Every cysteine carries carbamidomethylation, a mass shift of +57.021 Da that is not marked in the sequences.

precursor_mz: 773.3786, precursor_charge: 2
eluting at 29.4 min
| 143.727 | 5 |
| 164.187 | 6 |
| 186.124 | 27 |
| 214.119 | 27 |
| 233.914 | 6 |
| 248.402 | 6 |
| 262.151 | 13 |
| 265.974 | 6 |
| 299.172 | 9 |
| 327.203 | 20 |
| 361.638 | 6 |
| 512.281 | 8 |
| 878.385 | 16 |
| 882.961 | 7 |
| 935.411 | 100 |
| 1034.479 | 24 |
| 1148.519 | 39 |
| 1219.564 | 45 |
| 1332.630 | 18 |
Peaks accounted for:
* 262.151 = y2 +SR
* 878.385 = y8
* 935.411 = y9 +G
* 1034.479 = y10 +V
* 1148.519 = y11 +N
* 1219.564 = y12 +A
* 1332.630 = y13 +L
* 214.119 = b2 +NV
* 327.203 = b3 +L
* 512.281 = b5 +AN
* 186.124 = a2
* 299.172 = internal-LAN
Top hit: NVLANVGGDDITDSR
How sure: secure
Next best: none
Modifications: none | Monoisotopic mass: 1544.7431 Da | Precursor error: -0.3 ppm | Explained intensity: 89% | Backbone bonds with an ion: 7 of 14 | From protein: aminomethyltransferase (gcvT, A0A0D8FXL8) | Location: 120-134 | Neutral mass: 1544.743 Da | Peptide ends: one end was not made by the enzyme

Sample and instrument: Biological source: Ferrimicrobium acidiphilum DSM 19497. Sample details: strain: DSM 19497; material: cells. Cleaved with trypsin. Note that the data were acquired on Orbitrap Fusion with HCD fragmentation.